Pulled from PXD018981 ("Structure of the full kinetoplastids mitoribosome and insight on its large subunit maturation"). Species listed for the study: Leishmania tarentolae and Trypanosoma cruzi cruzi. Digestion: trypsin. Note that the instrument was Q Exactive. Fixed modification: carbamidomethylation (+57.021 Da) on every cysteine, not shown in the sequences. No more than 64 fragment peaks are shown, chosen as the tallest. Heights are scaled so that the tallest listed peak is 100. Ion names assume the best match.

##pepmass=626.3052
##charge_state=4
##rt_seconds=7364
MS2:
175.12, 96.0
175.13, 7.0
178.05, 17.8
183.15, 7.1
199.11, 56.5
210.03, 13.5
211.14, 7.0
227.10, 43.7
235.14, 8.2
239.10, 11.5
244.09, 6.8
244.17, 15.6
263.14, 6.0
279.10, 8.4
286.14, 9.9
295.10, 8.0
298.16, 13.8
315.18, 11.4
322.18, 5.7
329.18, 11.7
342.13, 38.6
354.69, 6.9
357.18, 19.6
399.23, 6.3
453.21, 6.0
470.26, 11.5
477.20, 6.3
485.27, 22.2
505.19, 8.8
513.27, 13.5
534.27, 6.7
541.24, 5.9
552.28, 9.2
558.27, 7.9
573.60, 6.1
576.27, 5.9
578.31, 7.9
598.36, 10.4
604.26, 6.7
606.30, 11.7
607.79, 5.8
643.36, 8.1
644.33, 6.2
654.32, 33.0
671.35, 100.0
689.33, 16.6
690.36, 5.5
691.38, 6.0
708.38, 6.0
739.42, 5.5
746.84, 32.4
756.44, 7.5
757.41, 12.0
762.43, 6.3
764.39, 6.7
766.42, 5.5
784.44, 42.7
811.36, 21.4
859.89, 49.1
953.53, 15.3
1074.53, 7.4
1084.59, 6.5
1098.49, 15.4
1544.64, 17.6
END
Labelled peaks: 175.12 = y(1) +R; 453.21 = y(3) +YD; 552.28 = y(4) +V; 708.38 = y(5) +R; 354.69 = y(5)^2+; 607.79 = y(9)^2+; 689.33 = y(10)^2+ +Y; 746.84 = y(11)^2+ +D; 811.36 = y(12)^2+ +E; 541.24 = y(12)^3+; 859.89 = y(13)^2+ +P; 573.60 = y(13)^3+; 315.18 = b(2) +WK; 558.27 = b(5) +ADG; 671.35 = b(6) +L; 784.44 = b(7) +L; 534.27 = y(4)-18; 1098.49 = y(8)-17; 298.16 = b(2)-17; 654.32 = b(6)-17; 766.42 = b(7)-18; 643.36 = a(6); 756.44 = a(7); 183.15 = LP-28 internal; 199.11 = PE-28 internal; 211.14 = LP internal; 227.10 = PE internal; 235.14 = YV-28 internal; 244.09 = ADG internal; 263.14 = YV internal; 279.10 = DY internal; 286.14 = DGL internal; 342.13 = PED internal; 357.18 = ADGL internal; 399.23 = DGLL internal; 505.19 = PEDY internal; 604.26 = PEDYV internal
Peptide candidates:
  WKADGLLPEDYVYEDRVYDR, probability 99%
Modified residues: none
Formula: C114H164N28O36
Theoretical neutral mass: 2501.1863 Da
Explained intensity: 73%
Cleavages seen: 12 of 19
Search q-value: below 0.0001
Probably mixed in: HLHREWSQHPLMPVLGDVEPK (4+, m/z 627.08): 244.17 = y(2); 644.33 = y(6); 757.41 = y(7); 953.53 = y(9); 1074.53 = b(8)